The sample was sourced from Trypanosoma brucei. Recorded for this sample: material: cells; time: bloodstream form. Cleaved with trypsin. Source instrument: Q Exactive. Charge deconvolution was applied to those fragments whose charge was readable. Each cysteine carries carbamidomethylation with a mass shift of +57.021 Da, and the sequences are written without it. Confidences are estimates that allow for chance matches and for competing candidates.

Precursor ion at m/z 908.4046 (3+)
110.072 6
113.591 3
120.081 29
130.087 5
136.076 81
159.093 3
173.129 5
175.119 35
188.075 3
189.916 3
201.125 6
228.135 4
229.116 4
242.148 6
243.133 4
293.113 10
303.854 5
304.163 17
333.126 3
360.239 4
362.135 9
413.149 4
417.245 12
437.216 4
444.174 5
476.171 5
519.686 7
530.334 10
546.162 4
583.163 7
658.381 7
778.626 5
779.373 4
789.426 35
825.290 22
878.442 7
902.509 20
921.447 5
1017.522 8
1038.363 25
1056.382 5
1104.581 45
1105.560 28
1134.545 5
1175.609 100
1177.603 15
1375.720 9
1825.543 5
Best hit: CM[+15.9949]QM[+15.9949]LESGSYESIASDLMQLIER
Confidence in the match: confident, 99%
Chemical formula: C111H183N29O42S4
Error: -1.4 ppm
Matched intensity: 73%
Stretches of unproven order: C1-M4, L5-E6, S7-S9, Y10-E11, S12-I13
Assignments: 136.076 is imm. Y, 173.129 is int(SI-28), 175.119 is y1, 201.125 is int(SI), 229.116 is int(DL), 242.148 is int(QL), 243.133 is int(LE), 293.113 is int(YE), 304.163 is y2, 417.245 is y3, 530.334 is y4, 583.163 is b4, 658.381 is y5, 789.426 is y6, 825.290 is b6, 902.509 is y7, 1017.522 is y8, 1038.363 is b9-18, 1056.382 is b9, 1104.581 is y9, 1175.609 is y10, 1375.720 is y12